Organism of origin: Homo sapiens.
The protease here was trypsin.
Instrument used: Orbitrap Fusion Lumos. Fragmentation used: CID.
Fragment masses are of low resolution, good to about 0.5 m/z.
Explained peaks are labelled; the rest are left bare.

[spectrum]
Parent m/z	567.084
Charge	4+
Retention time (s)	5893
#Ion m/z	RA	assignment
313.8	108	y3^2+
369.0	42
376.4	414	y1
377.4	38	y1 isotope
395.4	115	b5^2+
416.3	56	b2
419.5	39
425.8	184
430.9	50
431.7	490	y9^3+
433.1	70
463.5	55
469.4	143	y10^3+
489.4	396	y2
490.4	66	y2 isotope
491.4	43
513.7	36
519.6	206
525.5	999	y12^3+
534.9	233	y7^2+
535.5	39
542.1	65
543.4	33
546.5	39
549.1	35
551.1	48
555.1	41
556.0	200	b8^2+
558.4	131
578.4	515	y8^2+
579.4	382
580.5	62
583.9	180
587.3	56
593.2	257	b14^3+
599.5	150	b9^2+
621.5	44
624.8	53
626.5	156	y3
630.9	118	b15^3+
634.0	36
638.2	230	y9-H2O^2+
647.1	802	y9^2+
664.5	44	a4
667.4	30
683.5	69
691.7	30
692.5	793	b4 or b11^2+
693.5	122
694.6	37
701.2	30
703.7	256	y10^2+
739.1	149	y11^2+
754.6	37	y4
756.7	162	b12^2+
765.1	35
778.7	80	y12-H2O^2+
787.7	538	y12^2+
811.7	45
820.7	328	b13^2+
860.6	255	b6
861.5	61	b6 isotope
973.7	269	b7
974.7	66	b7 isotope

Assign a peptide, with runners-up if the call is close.
[TMT6plex]-SVYIPALHSSVQQHLK[TMT6plex] - confident, 99%

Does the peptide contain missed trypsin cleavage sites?
No, none.

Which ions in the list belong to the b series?
b2, b5, b6, b7, b8, b9, b12, b13, b14 and b15.